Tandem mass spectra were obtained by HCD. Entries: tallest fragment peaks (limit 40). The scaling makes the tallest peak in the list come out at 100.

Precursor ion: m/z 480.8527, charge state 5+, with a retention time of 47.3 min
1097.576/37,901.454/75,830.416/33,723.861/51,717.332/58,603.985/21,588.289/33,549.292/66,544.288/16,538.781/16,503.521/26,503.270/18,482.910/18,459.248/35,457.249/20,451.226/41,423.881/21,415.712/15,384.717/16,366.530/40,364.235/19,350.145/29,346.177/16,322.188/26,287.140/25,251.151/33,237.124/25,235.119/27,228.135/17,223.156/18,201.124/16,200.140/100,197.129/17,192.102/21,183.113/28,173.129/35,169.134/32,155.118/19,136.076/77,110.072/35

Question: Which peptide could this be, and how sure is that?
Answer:
- NLYTVLHIPHDPVALEEHFR 99%

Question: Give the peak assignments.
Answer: y2 +FR (322.188) | y3 +H (459.248) | y4 +E (588.289) | y5 +E (717.332) | y6 +L (830.416) | y6(2+) (415.712) | y7 +A (901.454) | y7(2+) (451.226) | y9 +PV (1097.576) | y9(2+) (549.292) | y9(3+) (366.530) | y12(2+) +PHD (723.861) | y12(3+) (482.910) | y15(3+) +LHI (603.985) | b2 +NL (228.135) | a2 (200.140) | internal PV-CO (169.134) | internal TV-CO (173.129) | internal TV-H2O (183.113) | internal PV (197.129) | internal TV (201.124) | internal LH-CO (223.156) | internal PH (235.119) | internal LH (251.151) | internal PHD (350.145) | internal LHI (364.235) | imm. H (110.072) | imm. Y (136.076)